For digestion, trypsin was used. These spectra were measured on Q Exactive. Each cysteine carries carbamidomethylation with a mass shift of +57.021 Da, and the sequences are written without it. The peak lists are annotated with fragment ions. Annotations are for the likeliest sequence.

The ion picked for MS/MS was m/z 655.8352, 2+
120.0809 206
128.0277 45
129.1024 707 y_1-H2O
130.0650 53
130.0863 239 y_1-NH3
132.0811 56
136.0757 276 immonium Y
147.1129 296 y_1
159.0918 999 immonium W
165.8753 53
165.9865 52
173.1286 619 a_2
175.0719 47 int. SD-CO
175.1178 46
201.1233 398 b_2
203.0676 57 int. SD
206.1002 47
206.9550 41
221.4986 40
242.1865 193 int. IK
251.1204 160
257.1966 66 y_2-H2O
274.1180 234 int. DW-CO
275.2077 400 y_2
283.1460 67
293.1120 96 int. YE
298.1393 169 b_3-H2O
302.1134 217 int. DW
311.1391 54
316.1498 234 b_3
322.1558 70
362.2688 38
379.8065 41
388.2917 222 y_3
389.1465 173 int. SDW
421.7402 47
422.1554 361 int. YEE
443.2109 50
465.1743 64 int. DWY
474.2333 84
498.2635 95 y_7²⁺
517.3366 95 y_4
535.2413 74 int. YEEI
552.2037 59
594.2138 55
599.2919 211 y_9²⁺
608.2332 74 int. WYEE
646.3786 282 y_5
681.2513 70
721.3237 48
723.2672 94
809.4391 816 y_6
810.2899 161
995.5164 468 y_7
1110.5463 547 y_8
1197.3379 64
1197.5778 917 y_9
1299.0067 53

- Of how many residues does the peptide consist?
  Peptide length = 10 residues.

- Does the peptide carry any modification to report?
  None to report.

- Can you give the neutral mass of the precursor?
  Applying (m/z − 1.00728) × 2 yields 1309.656 Da.

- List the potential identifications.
  ISDWYEEIKK
Confidence: 0.99
Other contenders: nothing close

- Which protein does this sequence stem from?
  Response regulator aspartate phosphatase RapX (rapX, A3KLB1), residues 14 to 23; it is shared, with other genes numbering 2.

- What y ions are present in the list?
  y1, y2, y3, y4, y5, y6, y7, y8 and y9.

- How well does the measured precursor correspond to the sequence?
  The theoretical value, m/z 655.8350, yields a relative error of +0.3 ppm.

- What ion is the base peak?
  The peak at m/z 159.0918 belongs to immonium W, i.e. the immonium ion of tryptophan.